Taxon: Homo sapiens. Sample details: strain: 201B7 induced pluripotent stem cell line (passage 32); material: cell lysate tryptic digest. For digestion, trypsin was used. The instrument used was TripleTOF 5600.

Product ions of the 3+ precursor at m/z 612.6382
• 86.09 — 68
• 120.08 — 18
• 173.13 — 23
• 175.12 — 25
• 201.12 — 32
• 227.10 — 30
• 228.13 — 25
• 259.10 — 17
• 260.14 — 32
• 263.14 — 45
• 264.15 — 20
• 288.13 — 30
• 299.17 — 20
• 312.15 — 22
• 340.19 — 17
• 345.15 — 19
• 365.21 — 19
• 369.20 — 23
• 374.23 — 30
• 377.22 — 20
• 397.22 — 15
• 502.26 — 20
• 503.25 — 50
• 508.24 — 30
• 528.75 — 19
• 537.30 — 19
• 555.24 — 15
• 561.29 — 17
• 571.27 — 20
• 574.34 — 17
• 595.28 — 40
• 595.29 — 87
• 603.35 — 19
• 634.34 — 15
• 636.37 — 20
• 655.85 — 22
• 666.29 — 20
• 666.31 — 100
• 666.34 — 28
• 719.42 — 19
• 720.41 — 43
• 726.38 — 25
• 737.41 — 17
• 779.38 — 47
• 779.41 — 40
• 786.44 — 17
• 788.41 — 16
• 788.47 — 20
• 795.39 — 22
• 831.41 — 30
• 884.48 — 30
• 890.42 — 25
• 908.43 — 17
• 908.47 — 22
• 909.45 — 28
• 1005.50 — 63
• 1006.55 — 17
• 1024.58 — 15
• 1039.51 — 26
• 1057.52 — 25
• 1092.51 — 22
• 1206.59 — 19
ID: TWTLELSPELASMTTR
Confidence in the match: 0.99
Competing matches: -
Modifications: none; Elemental formula: C80H130N20O27S; Monoisotopic mass: 1834.9135 Da; Explained intensity: 37%; Cleavages seen: 8 of 15; Protein: Nuclear pore complex protein Nup205 (NUP205, Q92621); Stretches of unproven order: T1-W2, T3-L4, E5-S7, P8-E9, S12-M13
Annotated peaks: 666.31 -> y(6), 595.29 -> y(5), 86.09 -> imm(L/I), 1005.50 -> y(9), 503.25 -> y(9)++, 779.41 -> y(7), 260.14 -> a(2), 288.13 -> b(2), 831.41 -> b(7), 1039.51 -> b(9)-H2O, 1057.52 -> b(9), 726.38 -> b(6)-H2O, 175.12 -> y(1), 502.26 -> b(4), 377.22 -> y(3)